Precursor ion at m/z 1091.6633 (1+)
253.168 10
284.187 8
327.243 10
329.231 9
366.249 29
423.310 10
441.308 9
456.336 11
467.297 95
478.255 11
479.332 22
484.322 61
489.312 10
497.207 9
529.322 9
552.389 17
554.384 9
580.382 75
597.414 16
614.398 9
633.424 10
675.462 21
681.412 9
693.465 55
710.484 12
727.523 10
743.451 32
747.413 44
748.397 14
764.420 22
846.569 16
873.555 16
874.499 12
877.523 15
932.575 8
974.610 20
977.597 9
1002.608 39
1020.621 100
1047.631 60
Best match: TLLRLLYEA (near certain)
PTMs: none
Molecular formula: C51H86N12O14
Explained intensity: 50%
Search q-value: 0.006
Protein match: Eukaryotic translation initiation factor 3 subunit M (EIF3M, Q7L2H7)
Taxon: Homo sapiens
Order not shown by the fragments: T1-L2
Fragment matches:
* 467.297 = b4-NH3
* 580.382 = b5-NH3
* 484.322 = b4
* 693.465 = b6-NH3
* 747.413 = y6-NH3
* 1002.608 = b8
* 764.420 = y6
* 974.610 = a8
* 597.414 = b5
* 873.555 = b7
* 877.523 = y7
* 710.484 = b6
* 456.336 = a4

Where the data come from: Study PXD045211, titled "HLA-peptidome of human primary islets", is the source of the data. Sample species: Homo sapiens. Islets lysed by bead beating in IGEPAL buffer; HLA-I complexes immunoprecipitated with W6/32 beads, peptides acid-eluted, 5 kDa filtered, C18 cleaned; nanoElute Aurora C18 60 min gradient on timsTOF SCP, DDA-PASEF. The peptides under study were measured in the absence of a protease digestion step. Run on timsTOF SCP.